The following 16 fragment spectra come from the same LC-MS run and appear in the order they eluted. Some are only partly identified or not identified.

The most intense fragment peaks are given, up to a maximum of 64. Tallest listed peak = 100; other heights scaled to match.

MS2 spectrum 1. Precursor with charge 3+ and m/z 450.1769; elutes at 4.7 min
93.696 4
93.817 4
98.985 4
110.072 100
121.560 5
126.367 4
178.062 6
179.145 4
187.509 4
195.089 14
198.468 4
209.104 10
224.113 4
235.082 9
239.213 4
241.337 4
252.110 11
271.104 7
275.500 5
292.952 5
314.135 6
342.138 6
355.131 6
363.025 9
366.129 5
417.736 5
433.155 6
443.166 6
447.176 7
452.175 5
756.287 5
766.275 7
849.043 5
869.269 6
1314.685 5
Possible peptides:
- NHGHHGHDDAHD (prob. 99%)
Chemical formula: C53H69N23O20
Error: -0.0 ppm
Bond coverage: 6 of 11
Measured neutral mass: 1347.509 Da
Assigned peaks: [(271.104, "y2"), (342.138, "y3"), (355.131, "y6^2+"), (766.275, "y7"), (452.175, "y8^2+"), (252.110, "b2"), (443.166, "y8-H2O^2+"), (235.082, "b2-NH3"), (224.113, "a2"), (195.089, "int. HG"), (209.104, "int. AH"), (447.176, "int. HGHD"), (110.072, "immonium H")]

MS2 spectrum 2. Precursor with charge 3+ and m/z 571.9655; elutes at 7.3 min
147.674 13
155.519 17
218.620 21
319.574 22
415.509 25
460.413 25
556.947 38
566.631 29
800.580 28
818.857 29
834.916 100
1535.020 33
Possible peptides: unknown
Measured neutral mass: 1712.875 Da

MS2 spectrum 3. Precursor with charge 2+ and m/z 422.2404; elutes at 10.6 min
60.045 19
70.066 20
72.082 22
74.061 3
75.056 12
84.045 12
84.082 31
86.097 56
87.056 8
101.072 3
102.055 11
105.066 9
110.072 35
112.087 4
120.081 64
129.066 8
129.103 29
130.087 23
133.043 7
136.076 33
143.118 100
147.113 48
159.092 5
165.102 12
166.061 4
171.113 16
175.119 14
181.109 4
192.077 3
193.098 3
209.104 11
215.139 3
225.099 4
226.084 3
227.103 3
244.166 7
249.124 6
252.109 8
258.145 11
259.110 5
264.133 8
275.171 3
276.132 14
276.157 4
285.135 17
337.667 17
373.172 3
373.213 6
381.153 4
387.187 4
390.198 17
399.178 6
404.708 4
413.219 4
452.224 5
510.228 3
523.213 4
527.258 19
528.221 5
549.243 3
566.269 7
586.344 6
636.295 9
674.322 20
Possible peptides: unknown
Measured neutral mass: 842.466 Da

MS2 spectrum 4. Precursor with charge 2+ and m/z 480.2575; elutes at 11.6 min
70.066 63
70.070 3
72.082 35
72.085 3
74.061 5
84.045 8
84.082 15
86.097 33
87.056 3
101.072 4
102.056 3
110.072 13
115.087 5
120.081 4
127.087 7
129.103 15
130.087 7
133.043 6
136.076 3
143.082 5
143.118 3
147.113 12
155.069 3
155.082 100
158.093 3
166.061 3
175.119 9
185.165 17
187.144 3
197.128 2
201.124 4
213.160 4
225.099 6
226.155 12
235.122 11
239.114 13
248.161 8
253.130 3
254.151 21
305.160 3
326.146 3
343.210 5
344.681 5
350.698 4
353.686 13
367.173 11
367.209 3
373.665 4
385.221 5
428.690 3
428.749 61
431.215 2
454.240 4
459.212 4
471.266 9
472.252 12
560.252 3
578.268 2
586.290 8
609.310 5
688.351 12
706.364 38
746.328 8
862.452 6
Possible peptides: no confident match
Measured neutral mass: 958.500 Da

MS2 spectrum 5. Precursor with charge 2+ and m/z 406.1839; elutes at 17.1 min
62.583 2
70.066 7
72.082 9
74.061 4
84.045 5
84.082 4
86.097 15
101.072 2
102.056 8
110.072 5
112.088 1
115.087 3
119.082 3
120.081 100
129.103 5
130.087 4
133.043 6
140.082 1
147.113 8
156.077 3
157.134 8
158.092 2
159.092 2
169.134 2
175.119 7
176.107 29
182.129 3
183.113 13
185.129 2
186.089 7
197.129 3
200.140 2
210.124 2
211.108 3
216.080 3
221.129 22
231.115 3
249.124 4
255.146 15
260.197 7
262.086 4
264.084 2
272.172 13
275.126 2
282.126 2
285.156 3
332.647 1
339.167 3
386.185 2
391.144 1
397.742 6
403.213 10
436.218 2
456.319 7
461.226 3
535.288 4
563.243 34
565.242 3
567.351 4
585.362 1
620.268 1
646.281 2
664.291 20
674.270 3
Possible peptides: unassigned
Measured neutral mass: 810.353 Da

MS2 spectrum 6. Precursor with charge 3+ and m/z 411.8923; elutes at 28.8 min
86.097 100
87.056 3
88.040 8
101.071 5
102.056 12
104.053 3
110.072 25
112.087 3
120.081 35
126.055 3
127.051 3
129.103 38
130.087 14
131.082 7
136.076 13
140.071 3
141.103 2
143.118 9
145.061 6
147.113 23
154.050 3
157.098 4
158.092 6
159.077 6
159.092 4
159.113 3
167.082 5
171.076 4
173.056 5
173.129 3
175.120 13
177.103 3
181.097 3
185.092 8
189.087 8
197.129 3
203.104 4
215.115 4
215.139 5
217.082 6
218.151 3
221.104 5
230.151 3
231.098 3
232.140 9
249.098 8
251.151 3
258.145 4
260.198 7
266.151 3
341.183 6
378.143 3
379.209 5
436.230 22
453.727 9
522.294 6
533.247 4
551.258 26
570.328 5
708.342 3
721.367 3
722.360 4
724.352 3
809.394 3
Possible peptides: no reliable match
Measured neutral mass: 1232.655 Da

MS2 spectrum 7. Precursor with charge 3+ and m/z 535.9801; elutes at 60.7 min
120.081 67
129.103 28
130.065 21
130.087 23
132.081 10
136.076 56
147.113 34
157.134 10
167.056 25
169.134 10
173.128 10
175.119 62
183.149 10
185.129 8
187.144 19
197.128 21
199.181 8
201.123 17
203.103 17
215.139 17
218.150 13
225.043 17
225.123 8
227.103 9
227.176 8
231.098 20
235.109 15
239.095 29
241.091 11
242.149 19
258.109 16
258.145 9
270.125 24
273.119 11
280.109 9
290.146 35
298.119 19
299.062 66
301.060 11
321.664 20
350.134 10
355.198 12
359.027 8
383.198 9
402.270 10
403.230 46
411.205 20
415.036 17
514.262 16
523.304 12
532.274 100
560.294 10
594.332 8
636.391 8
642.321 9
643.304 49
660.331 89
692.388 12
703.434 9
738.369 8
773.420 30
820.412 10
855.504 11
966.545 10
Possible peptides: none found
Measured neutral mass: 1604.918 Da

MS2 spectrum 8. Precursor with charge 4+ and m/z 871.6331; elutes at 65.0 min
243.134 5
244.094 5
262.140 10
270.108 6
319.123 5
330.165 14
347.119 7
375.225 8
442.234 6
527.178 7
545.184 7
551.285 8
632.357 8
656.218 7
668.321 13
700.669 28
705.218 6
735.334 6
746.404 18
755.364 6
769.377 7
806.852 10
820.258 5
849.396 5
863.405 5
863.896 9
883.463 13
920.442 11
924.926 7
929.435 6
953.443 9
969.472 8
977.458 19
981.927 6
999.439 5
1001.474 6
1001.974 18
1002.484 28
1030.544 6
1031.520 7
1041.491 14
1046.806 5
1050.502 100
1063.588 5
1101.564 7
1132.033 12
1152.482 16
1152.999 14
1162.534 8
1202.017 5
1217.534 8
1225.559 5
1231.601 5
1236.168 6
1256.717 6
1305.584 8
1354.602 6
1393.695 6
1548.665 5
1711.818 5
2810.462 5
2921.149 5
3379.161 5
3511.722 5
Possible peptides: unidentified
Measured neutral mass: 3482.503 Da

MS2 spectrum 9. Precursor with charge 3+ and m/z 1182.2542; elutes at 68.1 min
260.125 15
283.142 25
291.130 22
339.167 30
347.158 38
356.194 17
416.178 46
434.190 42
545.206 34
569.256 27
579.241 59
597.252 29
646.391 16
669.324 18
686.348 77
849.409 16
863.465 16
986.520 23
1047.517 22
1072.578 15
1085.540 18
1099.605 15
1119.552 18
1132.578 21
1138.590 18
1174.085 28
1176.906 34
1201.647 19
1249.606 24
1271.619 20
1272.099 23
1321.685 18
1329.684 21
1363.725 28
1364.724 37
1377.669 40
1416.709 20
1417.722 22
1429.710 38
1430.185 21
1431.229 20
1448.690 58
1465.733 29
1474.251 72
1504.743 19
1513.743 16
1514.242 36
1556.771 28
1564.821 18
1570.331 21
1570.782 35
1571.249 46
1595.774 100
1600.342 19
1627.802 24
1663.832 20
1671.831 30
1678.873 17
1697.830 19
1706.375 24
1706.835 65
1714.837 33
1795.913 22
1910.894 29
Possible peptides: unidentified
Measured neutral mass: 3543.741 Da
Part of the spectrum fits: QVQVDTVFAQDEMIDTIGVTR (2+), giving b3 356.194, y6 646.391, y11 1249.606, y12 1377.669, y14 1595.774

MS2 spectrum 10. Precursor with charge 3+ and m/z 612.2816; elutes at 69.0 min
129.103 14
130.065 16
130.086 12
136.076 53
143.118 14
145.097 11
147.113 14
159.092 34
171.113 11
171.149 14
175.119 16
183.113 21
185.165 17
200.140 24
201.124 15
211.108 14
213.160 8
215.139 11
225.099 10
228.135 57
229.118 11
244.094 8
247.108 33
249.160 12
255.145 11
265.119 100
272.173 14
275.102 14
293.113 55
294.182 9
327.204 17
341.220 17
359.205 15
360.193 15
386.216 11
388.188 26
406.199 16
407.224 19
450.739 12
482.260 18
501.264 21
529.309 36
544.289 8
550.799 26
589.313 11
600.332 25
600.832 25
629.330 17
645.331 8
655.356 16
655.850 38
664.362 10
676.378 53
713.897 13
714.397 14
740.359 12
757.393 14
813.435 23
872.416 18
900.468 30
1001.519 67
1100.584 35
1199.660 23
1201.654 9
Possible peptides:
- LDGETWNFDQFSTFK (prob. 90%)
Chemical formula: C85H115N19O27
Error: +1.1 ppm
Bond coverage: 7 of 14
Measured neutral mass: 1833.823 Da
Assigned peaks: [(147.113, "y1"), (294.182, "y2"), (482.260, "y4"), (629.330, "y5"), (757.393, "y6"), (872.416, "y7"), (229.118, "b2"), (129.103, "y1-H2O"), (130.086, "y1-NH3"), (740.359, "y6-NH3"), (211.108, "b2-H2O"), (201.124, "a2"), (159.092, "immonium W")]

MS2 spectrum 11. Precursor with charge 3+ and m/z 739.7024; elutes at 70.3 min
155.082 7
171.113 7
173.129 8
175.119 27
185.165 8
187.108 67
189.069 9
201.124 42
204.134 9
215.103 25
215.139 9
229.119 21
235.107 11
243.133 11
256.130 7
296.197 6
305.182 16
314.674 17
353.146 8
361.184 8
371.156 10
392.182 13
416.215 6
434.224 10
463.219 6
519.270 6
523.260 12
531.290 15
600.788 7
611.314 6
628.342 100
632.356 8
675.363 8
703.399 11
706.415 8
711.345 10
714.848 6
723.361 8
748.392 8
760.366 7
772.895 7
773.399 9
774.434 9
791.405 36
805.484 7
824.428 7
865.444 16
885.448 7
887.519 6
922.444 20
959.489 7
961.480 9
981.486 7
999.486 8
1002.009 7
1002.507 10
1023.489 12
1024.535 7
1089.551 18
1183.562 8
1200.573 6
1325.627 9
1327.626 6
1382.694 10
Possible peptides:
- MGLELEVENIGAHLNAYTSR (prob. 90%)
Chemical formula: C95H153N27O32S
Error: -1.9 ppm
Bond coverage: 8 of 19
Measured neutral mass: 2216.085 Da
Assigned peaks: [(175.119, "y1"), (711.345, "y6"), (824.428, "y7"), (961.480, "y8"), (1089.551, "y10"), (723.361, "y13^2+"), (772.895, "y14^2+"), (189.069, "b2"), (714.848, "y13-NH3^2+"), (885.448, "y16-NH3^2+"), (773.399, "y14^2+ 13C")]
Looks chimeric with: DVSSVFSIENDHLVQIETGK (3+), giving y2 204.134, b2 215.103, y3 305.182, y4 434.224, y7 774.434, y8 887.519, y12 1382.694

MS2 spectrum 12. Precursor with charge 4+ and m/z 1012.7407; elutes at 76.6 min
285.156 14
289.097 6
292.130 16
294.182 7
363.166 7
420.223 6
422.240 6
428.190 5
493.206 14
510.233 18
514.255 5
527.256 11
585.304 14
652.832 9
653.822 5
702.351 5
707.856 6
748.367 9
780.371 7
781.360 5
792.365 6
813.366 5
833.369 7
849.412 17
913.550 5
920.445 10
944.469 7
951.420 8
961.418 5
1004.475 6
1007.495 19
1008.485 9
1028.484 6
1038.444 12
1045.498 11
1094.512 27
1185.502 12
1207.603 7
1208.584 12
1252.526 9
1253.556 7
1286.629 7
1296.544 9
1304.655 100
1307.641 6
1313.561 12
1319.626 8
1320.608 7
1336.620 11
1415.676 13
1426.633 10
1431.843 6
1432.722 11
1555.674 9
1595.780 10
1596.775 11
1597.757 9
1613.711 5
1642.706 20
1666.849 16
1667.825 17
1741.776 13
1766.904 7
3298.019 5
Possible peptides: unknown
Measured neutral mass: 4046.934 Da

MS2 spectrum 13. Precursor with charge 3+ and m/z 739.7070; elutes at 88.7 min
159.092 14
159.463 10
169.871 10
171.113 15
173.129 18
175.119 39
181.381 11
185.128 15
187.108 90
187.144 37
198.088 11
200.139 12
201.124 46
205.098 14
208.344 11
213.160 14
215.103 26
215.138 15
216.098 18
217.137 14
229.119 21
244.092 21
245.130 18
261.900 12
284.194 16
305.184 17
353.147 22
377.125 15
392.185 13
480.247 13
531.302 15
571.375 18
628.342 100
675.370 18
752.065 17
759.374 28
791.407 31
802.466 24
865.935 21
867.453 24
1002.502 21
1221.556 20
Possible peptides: no reliable match
Measured neutral mass: 2216.099 Da

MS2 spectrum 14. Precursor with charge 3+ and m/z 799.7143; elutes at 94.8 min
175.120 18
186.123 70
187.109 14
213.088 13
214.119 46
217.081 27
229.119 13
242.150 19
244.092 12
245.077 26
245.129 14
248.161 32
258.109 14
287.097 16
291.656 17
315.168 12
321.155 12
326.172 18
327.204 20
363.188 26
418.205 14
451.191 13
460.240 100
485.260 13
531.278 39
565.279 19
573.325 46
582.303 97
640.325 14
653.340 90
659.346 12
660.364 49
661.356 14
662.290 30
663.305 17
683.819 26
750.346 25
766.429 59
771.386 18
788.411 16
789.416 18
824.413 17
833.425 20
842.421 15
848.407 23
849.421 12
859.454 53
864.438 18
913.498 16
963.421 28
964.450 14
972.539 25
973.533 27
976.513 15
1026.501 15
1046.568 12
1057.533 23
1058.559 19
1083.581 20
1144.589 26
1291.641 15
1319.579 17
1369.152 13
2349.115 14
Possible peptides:
- DEFGNVISDEFSGSFLAPFYR (prob. 90%)
Chemical formula: C111H153N25O35
Error: +10.4 ppm
Bond coverage: 11 of 20
Measured neutral mass: 2396.121 Da
Assigned peaks: [(175.120, "y1"), (485.260, "y3"), (582.303, "y4"), (291.656, "y4^2+"), (653.340, "y5"), (766.429, "y6"), (913.498, "y7"), (1057.533, "y9"), (1144.589, "y10"), (1291.641, "y11"), (245.077, "b2"), (662.290, "b6"), (321.155, "y2-NH3"), (565.279, "y4-NH3"), (217.081, "a2"), (327.204, "int. NVI")]

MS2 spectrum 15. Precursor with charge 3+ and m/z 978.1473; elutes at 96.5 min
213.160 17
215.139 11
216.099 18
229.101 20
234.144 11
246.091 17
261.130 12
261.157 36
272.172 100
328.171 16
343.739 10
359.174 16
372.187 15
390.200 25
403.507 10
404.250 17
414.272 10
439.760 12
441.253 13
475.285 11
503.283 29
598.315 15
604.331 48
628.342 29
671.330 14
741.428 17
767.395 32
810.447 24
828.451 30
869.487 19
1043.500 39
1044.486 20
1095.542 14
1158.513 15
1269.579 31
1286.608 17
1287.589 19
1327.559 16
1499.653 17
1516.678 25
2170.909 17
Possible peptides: unidentified
Measured neutral mass: 2931.420 Da

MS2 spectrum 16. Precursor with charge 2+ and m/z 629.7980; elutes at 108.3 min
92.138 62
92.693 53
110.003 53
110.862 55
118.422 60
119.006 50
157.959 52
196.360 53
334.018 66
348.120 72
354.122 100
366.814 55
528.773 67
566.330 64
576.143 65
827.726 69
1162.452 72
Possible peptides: unidentified
Measured neutral mass: 1257.581 Da

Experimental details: Protease used: trypsin. Ions fragmented via HCD.